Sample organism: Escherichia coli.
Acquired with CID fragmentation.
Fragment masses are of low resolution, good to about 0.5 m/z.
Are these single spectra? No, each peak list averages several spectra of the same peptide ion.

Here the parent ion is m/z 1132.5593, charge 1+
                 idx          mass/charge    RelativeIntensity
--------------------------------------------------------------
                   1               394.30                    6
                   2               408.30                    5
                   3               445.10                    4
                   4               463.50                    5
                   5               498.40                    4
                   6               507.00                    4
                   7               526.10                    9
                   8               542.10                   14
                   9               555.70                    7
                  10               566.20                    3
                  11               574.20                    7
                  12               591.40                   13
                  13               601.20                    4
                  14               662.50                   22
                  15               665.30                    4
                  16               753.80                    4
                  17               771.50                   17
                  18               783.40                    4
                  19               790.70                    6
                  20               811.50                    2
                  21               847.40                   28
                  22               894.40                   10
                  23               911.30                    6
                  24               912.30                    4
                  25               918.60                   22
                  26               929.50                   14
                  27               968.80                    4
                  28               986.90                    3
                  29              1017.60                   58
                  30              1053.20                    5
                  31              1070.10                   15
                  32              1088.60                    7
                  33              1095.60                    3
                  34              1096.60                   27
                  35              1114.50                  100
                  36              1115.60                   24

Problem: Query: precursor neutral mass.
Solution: 1131.552 Da [(m/z − 1.00728) × 1].

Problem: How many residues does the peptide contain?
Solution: 12 residues long.

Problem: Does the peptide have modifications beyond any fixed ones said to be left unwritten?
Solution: No, none to report.

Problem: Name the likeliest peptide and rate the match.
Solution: DVAGQAQTGTGK
Reliability: very high
Could also be: n/a

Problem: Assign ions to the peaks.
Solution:
m/z 591.40: y6
m/z 662.50: y7
m/z 771.50: b8
m/z 847.40: y9
m/z 918.60: y10
m/z 929.50: b10
m/z 1017.60: y11
m/z 1114.50: parent-H2O

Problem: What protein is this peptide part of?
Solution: ATP-dependent RNA helicase RhlB (rhlB, P0A8J8), residues 48 to 59.

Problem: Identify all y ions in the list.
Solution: y6, y7, y9, y10 and y11.